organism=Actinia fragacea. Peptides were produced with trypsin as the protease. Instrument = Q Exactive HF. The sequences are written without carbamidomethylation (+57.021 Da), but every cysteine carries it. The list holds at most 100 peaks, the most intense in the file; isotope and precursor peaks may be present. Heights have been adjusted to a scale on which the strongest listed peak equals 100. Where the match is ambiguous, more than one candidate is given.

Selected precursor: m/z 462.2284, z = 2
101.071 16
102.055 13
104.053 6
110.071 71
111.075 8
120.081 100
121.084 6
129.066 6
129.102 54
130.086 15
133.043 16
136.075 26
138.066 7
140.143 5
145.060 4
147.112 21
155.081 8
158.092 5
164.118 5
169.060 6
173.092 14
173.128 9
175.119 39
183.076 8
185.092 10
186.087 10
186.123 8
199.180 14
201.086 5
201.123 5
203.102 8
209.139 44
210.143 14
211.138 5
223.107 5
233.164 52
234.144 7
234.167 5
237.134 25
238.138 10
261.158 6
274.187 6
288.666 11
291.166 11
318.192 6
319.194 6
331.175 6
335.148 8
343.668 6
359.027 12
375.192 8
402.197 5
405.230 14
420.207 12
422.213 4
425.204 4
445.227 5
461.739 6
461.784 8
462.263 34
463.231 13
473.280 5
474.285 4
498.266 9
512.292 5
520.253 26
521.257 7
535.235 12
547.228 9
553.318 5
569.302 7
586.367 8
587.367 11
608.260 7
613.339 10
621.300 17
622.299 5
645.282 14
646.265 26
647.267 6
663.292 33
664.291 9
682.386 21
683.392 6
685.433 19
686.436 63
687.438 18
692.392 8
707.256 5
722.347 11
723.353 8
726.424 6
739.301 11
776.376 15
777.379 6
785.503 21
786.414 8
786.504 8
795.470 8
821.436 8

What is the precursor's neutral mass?
Multiplying (m/z − 1.00728) by 2 gives a neutral mass of 922.442 Da.

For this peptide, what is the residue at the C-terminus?
That is lysine (K).

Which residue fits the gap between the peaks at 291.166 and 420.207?
It works out to 129.041, which fits glutamate (E) (residue mass 129.043).

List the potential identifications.
1) FLQDEGSK, 0.99

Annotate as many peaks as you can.
147.112 = y1 +K | 234.144 = y2 +S | 291.166 = y3 +G | 420.207 = y4 +E | 535.235 = y5 +D | 663.292 = y6 +Q | 776.376 = y7 +L | 261.158 = b2 +FL | 129.102 = y1-H2O | 130.086 = y1-NH3 | 402.197 = y4-H2O | 645.282 = y6-H2O | 646.265 = y6-NH3 | 233.164 = a2 | 101.071 = imm(Q) | 102.055 = imm(E) | 120.081 = imm(F) | 121.084 = imm(F) iso1 | 234.167 = a2 iso1 | 647.267 = y6-NH3 iso1 | 664.291 = y6 iso1 | 777.379 = y7 iso1